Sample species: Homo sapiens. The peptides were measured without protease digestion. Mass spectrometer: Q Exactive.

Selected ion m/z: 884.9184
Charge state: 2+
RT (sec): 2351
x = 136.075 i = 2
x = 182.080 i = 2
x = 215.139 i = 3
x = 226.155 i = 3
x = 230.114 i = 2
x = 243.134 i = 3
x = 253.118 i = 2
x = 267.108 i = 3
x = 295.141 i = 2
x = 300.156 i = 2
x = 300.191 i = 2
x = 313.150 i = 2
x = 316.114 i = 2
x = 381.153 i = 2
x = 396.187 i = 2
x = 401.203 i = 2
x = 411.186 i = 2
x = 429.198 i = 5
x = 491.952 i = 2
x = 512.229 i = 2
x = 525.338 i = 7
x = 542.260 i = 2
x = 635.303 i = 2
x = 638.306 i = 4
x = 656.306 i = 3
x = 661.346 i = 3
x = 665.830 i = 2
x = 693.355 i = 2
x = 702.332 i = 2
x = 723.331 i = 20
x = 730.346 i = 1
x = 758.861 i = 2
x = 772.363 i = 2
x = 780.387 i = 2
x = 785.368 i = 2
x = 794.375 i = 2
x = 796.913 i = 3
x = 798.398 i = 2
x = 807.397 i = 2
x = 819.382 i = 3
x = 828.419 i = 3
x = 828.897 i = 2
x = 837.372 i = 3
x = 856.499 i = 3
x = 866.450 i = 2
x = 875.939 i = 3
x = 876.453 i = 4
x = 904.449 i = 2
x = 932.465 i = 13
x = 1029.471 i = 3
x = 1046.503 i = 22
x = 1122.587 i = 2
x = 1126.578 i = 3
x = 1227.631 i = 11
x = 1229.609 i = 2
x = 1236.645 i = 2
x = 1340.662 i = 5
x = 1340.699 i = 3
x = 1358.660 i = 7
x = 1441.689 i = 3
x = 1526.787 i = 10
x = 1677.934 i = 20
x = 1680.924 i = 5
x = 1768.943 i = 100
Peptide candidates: {"HENKFYINPGSATGAY": 0.99}
Modified residues: none
Calculated mass: 1767.8216 Da
Backbone bonds with an ion: 10 of 15
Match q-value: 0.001
Protein's organism: Homo sapiens
Observed mass: 1767.822 Da
Fragment ions: 182.080 is y1+, 253.118 is y2+, 411.186 is y4+, 723.331 is y8+, 837.372 is y9+, 267.108 is b2+, 381.153 is b3+, 656.306 is b5+, 819.382 is b6+, 932.465 is b7+, 1046.503 is b8+, 1358.660 is b12+, 730.346 is b13++, 758.861 is b14++, 794.375 is b15++, 807.397 is y15-H2O++, 638.306 is b5-H2O+, 1029.471 is b8-NH3+, 635.303 is b11-H2O++, 1340.662 is b12-H2O+, 1441.689 is b13-H2O+, 785.368 is b15-H2O++, 230.114 is ATG internal, 313.150 is PGSA internal, 136.075 is immonium Y